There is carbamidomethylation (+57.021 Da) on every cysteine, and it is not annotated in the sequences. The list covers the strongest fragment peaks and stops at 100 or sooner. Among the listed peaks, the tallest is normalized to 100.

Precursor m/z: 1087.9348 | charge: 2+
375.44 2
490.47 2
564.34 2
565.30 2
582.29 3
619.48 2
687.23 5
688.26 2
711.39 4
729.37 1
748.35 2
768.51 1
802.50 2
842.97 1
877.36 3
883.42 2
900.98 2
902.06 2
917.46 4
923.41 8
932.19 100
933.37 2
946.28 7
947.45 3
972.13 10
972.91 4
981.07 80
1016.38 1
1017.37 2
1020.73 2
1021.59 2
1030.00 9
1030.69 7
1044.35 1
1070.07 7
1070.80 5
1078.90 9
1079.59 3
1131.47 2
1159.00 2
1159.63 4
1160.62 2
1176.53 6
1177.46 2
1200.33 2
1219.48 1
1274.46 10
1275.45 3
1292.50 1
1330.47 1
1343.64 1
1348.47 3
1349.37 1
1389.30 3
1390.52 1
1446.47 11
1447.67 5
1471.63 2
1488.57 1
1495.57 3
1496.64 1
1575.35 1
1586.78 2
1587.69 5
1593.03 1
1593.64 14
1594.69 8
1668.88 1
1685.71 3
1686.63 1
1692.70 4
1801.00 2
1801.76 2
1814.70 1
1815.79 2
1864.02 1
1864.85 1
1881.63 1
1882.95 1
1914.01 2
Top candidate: LTPGNVFGDDDS[+79.9663]EEEDVEK
Estimated probability: 99%
Modifications: phosphorylation on S12; Molecular formula: C87H132N21O42P; Calculated mass: 2173.8576 Da; Precursor error: -1.2 ppm; Backbone bonds with an ion: 9 of 18; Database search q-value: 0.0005; Residues whose order the peaks leave open: L1-T2, P3-N5, G8-D9, V17-K19
Annotated peaks:
y3: 375.44
y4: 490.47
b6: 582.29
b7-H2O: 711.39
b8-H2O: 768.51
y7: 877.36
y16-H2O++: 923.41
y17-H3PO4++ or y16++: 932.19
y17-H2O++: 972.13
y17++: 981.07
prec-H2O++: 1078.90
b11: 1131.47
y10-H3PO4: 1176.53
y10-H3PO4 13C: 1177.46
y10: 1274.46
y10 13C: 1275.45
y12-H3PO4: 1348.47
y12-H3PO4 13C: 1349.37
y12: 1446.47
y13-H3PO4: 1495.57
y13-H3PO4 13C: 1496.64
b15-H3PO4: 1587.69
y13: 1593.64
b15: 1685.71
b15 13C: 1686.63
y14: 1692.70

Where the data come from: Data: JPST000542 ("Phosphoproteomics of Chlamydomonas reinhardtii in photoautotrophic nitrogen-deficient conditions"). Experimental condition: organism: Chlamydomonas reinhardtii; material: cells; genotype: tar1-1 mutant; medium: photoautotrophic, nitrogen-deficient, air with 5% CO2. Digestion: trypsin. Mass spectrometer: LTQ Orbitrap. Low-resolution MS/MS; allow 0.5 m/z on fragment masses.